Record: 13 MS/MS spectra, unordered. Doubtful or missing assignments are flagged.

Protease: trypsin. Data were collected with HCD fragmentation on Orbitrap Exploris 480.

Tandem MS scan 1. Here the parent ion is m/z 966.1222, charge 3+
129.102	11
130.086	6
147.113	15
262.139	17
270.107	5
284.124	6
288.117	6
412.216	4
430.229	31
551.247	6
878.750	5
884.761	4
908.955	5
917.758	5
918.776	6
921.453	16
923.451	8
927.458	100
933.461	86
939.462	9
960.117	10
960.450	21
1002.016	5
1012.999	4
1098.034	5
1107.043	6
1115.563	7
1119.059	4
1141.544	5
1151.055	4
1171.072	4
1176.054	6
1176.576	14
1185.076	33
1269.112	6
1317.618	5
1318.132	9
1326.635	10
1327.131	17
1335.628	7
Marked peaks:
- 147.113: y1+
- 262.139: y2+
- 430.229: y4+
- 1335.628: y12+
- 288.117: b3+
- 908.955: b16++
- 1012.999: b18++
- 1107.043: b20++
- 1318.132: b24++
- 129.102: y1-H2O+
- 130.086: y1-NH3+
- 412.216: y4-H2O+
- 1317.618: y12-H2O+
- 270.107: b3-H2O+
- 1098.034: b20-H2O++
- 1141.544: b21-H2O++
- 1185.076: b22-H3PO4++
- 1269.112: b24-H3PO4++
- 1326.635: b25-H3PO4++
- 933.461: precursor-H3PO4+++
- 960.117: precursor-H2O+++
- 960.450: precursor-NH3+++
- 284.124: internal PAD
- 1327.131: b25-H3PO4++ 13C
Best hit: ESAFQSEPRISESLVRHASTSS[+79.9663]PADK [65%]; alternatively ESAFQSEPRISESLVRHASTS[+79.9663]SPADK [10%]; alternatively ESAFQSEPRISESLVRHAS[+79.9663]TSSPADK [5%]; alternatively something else [20%]
Measured neutral mass: 2895.345 Da

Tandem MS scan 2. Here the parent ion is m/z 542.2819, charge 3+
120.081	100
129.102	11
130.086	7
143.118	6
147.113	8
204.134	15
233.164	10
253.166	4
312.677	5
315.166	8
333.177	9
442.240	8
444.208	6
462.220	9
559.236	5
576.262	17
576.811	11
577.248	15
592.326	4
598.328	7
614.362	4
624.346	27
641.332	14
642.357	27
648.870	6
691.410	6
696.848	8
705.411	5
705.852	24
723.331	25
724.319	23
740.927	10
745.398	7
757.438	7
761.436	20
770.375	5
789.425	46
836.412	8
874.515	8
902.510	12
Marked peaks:
- 147.113: y1+
- 204.134: y2+
- 333.177: y3+
- 462.220: y4+
- 576.262: y5+
- 723.331: y6+
- 836.412: y7+
- 442.240: b3+
- 642.357: b5+
- 789.425: b6+
- 902.510: b7+
- 129.102: y1-H2O+
- 130.086: y1-NH3+
- 315.166: y3-H2O+
- 444.208: y4-H2O+
- 559.236: y5-NH3+
- 624.346: b5-H2O+
- 312.677: b5-H2O++
- 143.118: a1+
- 614.362: a5+
- 761.436: a6+
- 874.515: a7+
- 120.081: imm F
Best hit: [+57.0215]-IRDVTFLFNEEGK [55%]; alternatively IRD[+57.0215]VTFLFNEEGK [15%]; alternatively something else [30%]
Measured neutral mass: 1623.824 Da

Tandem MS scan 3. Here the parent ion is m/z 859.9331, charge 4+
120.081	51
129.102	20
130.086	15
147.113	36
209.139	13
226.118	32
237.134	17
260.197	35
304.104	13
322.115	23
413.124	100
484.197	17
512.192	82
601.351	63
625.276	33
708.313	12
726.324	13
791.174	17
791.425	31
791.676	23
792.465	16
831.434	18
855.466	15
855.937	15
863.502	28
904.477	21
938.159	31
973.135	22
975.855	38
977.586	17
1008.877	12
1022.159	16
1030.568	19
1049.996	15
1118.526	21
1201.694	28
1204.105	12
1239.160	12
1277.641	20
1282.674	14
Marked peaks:
- 147.113: y1+
- 260.197: y2+
- 792.465: y7+
- 863.502: y8+
- 1201.694: y11+
- 601.351: y11++
- 1030.568: y18++
- 1239.160: y23++
- 1282.674: y24++
- 904.477: y25+++
- 938.159: y26+++
- 975.855: y27+++
- 1008.877: y28+++
- 791.174: y29++++
- 413.124: b3+
- 512.192: b4+
- 625.276: b5+
- 726.324: b6+
- 1049.996: b19++
- 1118.526: b20++
- 973.135: b27+++
- 1022.159: b28+++
- 129.102: y1-H2O+
- 130.086: y1-NH3+
- 708.313: b6-H2O+
- 484.197: a4+
- 209.139: internal HV-CO
- 226.118: internal PQ
- 237.134: internal HV
- 120.081: imm F
- 791.425: y29++++ 13C
- 791.676: y29++++ 13C2
Best hit: DC[+57.0215]HVLTFSSSGSVSDH[+57.0215]LVLHPQLATGNFIIK [25%]; alternatively DC[+57.0215]HVLTFSSSGSVSDHLVLH[+57.0215]PQLATGNFIIK [5%]; alternatively something else [70%]
Measured neutral mass: 3435.703 Da

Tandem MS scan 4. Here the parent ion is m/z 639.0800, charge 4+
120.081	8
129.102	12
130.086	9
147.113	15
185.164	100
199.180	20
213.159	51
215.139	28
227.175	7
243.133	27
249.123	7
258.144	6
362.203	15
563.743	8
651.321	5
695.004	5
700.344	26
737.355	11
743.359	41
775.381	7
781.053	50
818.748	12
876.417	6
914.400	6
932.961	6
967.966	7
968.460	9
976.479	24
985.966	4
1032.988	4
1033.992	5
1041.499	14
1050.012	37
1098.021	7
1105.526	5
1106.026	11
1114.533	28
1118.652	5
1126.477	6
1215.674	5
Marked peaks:
- 147.113: y1+
- 362.203: y3+
- 914.400: y8+
- 1126.477: y10+
- 563.743: y10++
- 876.417: y15++
- 932.961: y16++
- 976.479: y17++
- 651.321: y17+++
- 1050.012: y18++
- 700.344: y18+++
- 1114.533: y19++
- 743.359: y19+++
- 781.053: y20+++
- 818.748: y21+++
- 213.159: b2+
- 129.102: y1-H2O+
- 130.086: y1-NH3+
- 258.144: y2-NH3+
- 967.966: y17-NH3++
- 1041.499: y18-NH3++
- 1105.526: y19-H2O++
- 1106.026: y19-NH3++
- 185.164: a2+
- 199.180: internal LI-CO
- 215.139: internal IE-CO
- 227.175: internal LI
- 243.133: internal IE
- 120.081: imm F
- 968.460: y17-NH3++ 13C
Best hit: VLIEFSLLRLENPDEAC[+57.0215]AVSQK and a sodium ion in place of a proton (+21.982 Da), position not fixed by the fragments [90%]
Measured neutral mass: 2552.291 Da

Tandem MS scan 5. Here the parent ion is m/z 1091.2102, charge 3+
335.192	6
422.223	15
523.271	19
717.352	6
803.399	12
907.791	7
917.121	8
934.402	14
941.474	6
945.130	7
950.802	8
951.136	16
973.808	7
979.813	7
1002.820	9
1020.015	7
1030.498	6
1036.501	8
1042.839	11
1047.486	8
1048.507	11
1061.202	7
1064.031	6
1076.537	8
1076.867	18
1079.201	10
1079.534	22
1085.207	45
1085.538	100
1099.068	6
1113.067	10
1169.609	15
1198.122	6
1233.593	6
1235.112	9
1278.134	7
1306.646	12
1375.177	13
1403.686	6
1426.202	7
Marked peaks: no ion series assigned
Best hit: no reliable match
Measured neutral mass: 3270.609 Da

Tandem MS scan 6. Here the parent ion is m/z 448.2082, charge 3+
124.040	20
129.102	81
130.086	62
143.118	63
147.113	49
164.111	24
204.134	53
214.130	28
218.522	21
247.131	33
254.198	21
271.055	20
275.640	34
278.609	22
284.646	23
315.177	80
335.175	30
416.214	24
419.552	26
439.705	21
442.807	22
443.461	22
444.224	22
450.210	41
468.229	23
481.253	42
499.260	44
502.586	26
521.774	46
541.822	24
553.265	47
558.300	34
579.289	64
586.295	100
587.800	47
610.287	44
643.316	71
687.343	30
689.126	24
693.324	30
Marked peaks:
- 147.113: y1+
- 553.265: y5+
- 214.130: b1+
- 315.177: b2+
- 499.260: b4+
- 586.295: b5+
- 643.316: b6+
- 129.102: y1-H2O+
- 130.086: y1-NH3+
- 693.324: y7-CH4SO+
- 481.253: b4-H2O+
- 284.646: b5-H2O++
- 558.300: a5+
Best hit: [+57.0215]-RTPSSGM[+15.9949]SSTMK [90%]
Precursor error: +0.8 ppm
Share of listed intensity explained: 45%
Measured neutral mass: 1341.603 Da

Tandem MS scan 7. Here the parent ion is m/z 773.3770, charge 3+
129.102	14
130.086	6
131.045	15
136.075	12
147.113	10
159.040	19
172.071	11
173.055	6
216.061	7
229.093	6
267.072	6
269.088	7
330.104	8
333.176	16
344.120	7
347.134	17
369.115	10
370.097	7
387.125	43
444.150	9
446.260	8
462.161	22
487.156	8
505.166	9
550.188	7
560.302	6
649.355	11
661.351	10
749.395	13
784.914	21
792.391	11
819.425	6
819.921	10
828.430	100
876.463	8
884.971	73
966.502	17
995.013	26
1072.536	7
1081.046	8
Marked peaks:
- 147.113: y1+
- 333.176: y3+
- 446.260: y4+
- 560.302: y5+
- 661.351: y6+
- 792.391: y7+
- 649.355: y11++
- 749.395: y13++
- 784.914: y14++
- 828.430: y15++
- 884.971: y16++
- 966.502: y17++
- 995.013: y18++
- 159.040: b1+
- 216.061: b2+
- 330.104: b3+
- 387.125: b4+
- 550.188: b5+
- 129.102: y1-H2O+
- 130.086: y1-NH3+
- 819.425: y15-H2O++
- 819.921: y15-NH3++
- 876.463: y16-NH3++
- 369.115: b4-H2O+
- 370.097: b4-NH3+
- 131.045: a1+
- 172.071: internal GN
- 229.093: internal GNG
- 136.075: imm Y
Best hit: [+43.0058]-DGNGYISAAELRHVMTNLGEK [90%]
Precursor error: -1.3 ppm
Share of listed intensity explained: 83%
Measured neutral mass: 2317.109 Da

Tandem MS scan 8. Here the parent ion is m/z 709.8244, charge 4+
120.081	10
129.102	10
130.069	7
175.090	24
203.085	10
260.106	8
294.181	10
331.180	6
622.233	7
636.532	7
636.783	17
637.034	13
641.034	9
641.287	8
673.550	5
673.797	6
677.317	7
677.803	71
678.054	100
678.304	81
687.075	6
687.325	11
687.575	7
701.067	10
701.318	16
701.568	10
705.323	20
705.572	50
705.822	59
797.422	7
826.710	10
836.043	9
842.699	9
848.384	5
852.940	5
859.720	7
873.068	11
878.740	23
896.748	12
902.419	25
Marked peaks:
- 294.181: y2+
- 797.422: y13++
- 826.710: y21+++
- 878.740: y23+++
- 902.419: y24+++
- 203.085: b2+
- 260.106: b3+
- 129.102: y1-H2O+
- 175.090: a2+
- 705.323: precursor-H2O++++
- 705.572: precursor-NH3++++
- 120.081: imm F
- 705.822: precursor-NH3++++ 13C
Best hit: MAGVMAQC[+57.0215]GGLEC[+57.0215]MLNRLAGIRDFK, carrying a calcium ion in place of two protons (+37.947 Da) at an undetermined site [40%]; alternatively something else [60%]
Measured neutral mass: 2835.268 Da

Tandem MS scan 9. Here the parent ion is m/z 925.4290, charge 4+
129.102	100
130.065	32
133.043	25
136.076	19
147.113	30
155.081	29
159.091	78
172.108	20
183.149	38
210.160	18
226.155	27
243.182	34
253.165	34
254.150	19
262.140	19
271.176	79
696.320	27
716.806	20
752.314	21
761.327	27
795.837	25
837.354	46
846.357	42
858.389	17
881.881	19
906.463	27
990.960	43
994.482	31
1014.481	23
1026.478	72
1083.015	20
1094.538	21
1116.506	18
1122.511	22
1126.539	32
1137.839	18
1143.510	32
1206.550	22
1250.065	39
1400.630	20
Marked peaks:
- 147.113: y1+
- 262.140: y2+
- 696.320: y6+
- 906.463: y8+
- 990.960: y16++
- 1026.478: y17++
- 1083.015: y18++
- 1126.539: y19++
- 1206.550: y20++
- 1250.065: y21++
- 1143.510: y30+++
- 172.108: b1+
- 271.176: b2+
- 1014.481: b10+
- 129.102: y1-H2O+
- 994.482: y17-CH4SO++
- 1094.538: y19-CH4SO++
- 253.165: b2-H2O+
- 254.150: b2-NH3+
- 243.182: a2+
- 133.043: imm C(cam)
- 136.076: imm Y
- 159.091: imm W
Best hit: [+43.0058]-KVPTSNTEGGWSC[+57.0215]SLAEYIRHNDM[+15.9949]PIYEAADK [35%]; alternatively something else [65%]
Measured neutral mass: 3697.687 Da

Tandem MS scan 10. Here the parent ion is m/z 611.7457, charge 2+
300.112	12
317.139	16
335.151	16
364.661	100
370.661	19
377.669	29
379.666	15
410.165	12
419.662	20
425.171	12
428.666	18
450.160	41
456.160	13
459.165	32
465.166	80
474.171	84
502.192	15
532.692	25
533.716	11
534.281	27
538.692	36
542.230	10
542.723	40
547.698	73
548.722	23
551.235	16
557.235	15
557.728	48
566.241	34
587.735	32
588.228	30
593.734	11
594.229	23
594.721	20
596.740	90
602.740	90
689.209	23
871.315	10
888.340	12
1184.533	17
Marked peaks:
- 410.165: y6++
- 317.139: b2+
- 538.692: b8++
- 689.209: y5-NH3+
- 888.340: y7-H2O+
- 300.112: b2-NH3+
- 602.740: precursor-H2O++
Best hit: C[+57.0215]RSINYDEK plus a calcium ion in place of two protons (+37.947 Da), site not determined [40%]; alternatively something else [60%]
Measured neutral mass: 1221.477 Da

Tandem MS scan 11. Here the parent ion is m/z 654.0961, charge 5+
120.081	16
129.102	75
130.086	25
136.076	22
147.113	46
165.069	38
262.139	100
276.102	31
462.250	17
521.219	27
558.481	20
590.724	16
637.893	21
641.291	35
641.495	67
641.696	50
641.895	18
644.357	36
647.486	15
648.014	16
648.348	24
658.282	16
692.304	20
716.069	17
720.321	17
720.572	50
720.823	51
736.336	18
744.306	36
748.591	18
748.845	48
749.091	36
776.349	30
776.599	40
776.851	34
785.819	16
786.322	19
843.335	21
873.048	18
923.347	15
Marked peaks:
- 147.113: y1+
- 262.139: y2+
- 521.219: y5+
- 658.282: y6+
- 590.724: y10++
- 785.819: y13++
- 843.335: y14++
- 923.347: y15++
- 276.102: b2+
- 129.102: y1-H2O+
- 130.086: y1-NH3+
- 641.291: precursor-CH4SO^5
- 120.081: imm F
- 136.076: imm Y
- 641.495: precursor-CH4SO^5 13C
- 641.696: precursor-CH4SO^5 13C2
- 641.895: precursor-CH4SO^5 13C3
- 786.322: y13++ 13C
Best hit: M[+15.9949]QILVERFKPYC[+57.0215]N[+0.9840]FDKYDEDHSGDDK [85%]; alternatively something else [15%]
Precursor error: +3.3 ppm
Share of listed intensity explained: 50%
Measured neutral mass: 3265.444 Da

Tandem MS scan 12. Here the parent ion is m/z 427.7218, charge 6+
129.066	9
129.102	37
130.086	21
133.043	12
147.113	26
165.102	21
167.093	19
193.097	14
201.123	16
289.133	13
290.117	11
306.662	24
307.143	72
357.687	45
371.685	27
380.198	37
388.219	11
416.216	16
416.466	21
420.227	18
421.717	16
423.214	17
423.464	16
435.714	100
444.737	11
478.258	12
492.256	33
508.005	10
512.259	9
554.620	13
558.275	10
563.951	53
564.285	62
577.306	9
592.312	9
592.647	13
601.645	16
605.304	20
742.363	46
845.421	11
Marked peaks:
- 147.113: y1+
- 307.143: y2+
- 420.227: y3+
- 605.304: b5+
- 742.363: b6+
- 371.685: b6++
- 435.714: b7++
- 492.256: b8++
- 845.421: b14++
- 563.951: b14+++
- 601.645: b15+++
- 129.102: y1-H2O+
- 130.086: y1-NH3+
- 289.133: y2-H2O+
- 290.117: y2-NH3+
- 577.306: a5+
- 133.043: imm C(cam)
- 564.285: b14+++ 13C
Best hit: ADRVYHQLMGHRPQLEN[-17.0265]LLC[+57.0215]K [35%]; alternatively something else [65%]
Measured neutral mass: 2560.287 Da

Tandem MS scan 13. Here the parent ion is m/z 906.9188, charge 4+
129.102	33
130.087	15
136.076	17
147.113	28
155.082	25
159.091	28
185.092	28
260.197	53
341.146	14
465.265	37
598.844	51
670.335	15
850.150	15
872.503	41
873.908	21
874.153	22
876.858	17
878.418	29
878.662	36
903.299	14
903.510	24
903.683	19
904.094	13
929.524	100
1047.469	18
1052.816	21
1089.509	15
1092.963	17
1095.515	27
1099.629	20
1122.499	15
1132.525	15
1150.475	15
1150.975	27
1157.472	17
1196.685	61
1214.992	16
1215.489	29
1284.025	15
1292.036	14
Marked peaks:
- 147.113: y1+
- 260.197: y2+
- 872.503: y7+
- 929.524: y8+
- 465.265: y8++
- 1099.629: y10+
- 1196.685: y11+
- 598.844: y11++
- 1052.816: y28+++
- 1095.515: y29+++
- 341.146: b3+
- 1150.475: b20++
- 1214.992: b21++
- 1292.036: b23++
- 1122.499: b30+++
- 129.102: y1-H2O+
- 130.087: y1-NH3+
- 185.092: a2+
- 155.082: internal PG
- 136.076: imm Y
- 1150.975: b20++ 13C
- 1215.489: b21++ 13C
Best hit: DPQQEDFLQGRMPGNPYSSNEPGIGPLMRDIK with a calcium ion in place of two protons (+37.947 Da); the site is not settled [40%]; alternatively something else [60%]
Measured neutral mass: 3623.646 Da